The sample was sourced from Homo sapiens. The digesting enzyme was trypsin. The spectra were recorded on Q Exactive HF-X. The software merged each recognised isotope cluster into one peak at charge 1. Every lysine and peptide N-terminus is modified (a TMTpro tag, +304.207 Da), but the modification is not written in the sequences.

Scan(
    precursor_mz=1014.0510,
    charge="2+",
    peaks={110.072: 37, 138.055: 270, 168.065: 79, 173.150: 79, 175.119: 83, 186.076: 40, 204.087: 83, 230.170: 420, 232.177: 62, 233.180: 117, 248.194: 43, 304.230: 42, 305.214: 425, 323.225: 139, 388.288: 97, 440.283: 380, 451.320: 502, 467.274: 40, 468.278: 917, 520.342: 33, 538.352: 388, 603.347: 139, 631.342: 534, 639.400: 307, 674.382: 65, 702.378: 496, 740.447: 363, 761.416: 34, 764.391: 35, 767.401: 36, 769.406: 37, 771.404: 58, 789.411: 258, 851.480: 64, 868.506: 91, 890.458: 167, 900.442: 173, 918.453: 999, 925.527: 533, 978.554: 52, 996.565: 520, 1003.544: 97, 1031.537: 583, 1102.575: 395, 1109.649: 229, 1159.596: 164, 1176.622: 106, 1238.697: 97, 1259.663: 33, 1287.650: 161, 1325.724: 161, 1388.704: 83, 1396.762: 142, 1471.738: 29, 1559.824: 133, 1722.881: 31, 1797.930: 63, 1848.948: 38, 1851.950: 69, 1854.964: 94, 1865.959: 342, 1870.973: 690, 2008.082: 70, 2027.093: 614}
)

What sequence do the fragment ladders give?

The precursor appears at m/z 1014.0510 with charge 2+; its neutral mass is 2026.087 Da.

y series, reading in from the C-terminus, initial value water plus a proton (19.018):
y1 451.320: +432.302 = K(+304.21)
y2 538.352: +87.032 = S
y3 639.400: +101.048 = T
y4 740.447: +101.047 = T
y5 868.506: +128.059 = Q
y6 925.527: +57.021 = G
y7 996.565: +71.038 = A
y8 1109.649: +113.084 = L/I
y9 1238.697: +129.048 = E
y10 1325.724: +87.027 = S
y11 1396.762: +71.038 = A
y12 1559.824: +163.062 = Y
What is left from the last y ion to MH+: 467.27 = Y with the terminal +304.21

Start at 1.007 (a proton) and follow the b series from the N-terminus:
b1 468.278: +467.271 = Y with the terminal +304.21
b2 631.342: +163.064 = Y
b3 702.378: +71.036 = A
b4 789.411: +87.033 = S
b5 918.453: +129.042 = E
b6 1031.537: +113.084 = L/I
b7 1102.575: +71.038 = A
b8 1159.596: +57.021 = G
b9 1287.650: +128.054 = Q
b10 1388.704: +101.054 = T
The gap from the last b ion to the whole peptide (MH+, less water) is 620.38, which corresponds to residues not identified by this step

The matching sequence is YYASEIAGQTTSK, which has a calculated mass of 2026.087 Da. The mass differences alone cannot distinguish L from I.

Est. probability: 99%
Ions assigned:
918.453 → b5
468.278 → b1
2027.093 → precursor
1031.537 → b6
631.342 → b2
925.527 → y6
996.565 → y7
451.320 → y1
702.378 → b3
305.214 → whole tag
1102.575 → b7
538.352 → y2
440.283 → a1
740.447 → y4
639.400 → y3
789.411 → b4
1109.649 → y8
900.442 → b5-H2O
890.458 → a5
1159.596 → b8
1325.724 → y10
1287.650 → b9
1396.762 → y11
603.347 → a2
1559.824 → y12
1238.697 → y9
1003.544 → a6
868.506 → y5
1388.704 → b10
674.382 → a3
851.480 → y5-NH3
771.404 → b4-H2O
978.554 → y7-H2O
761.416 → a4
1259.663 → a9
520.342 → y2-H2O
1471.738 → b11-H2O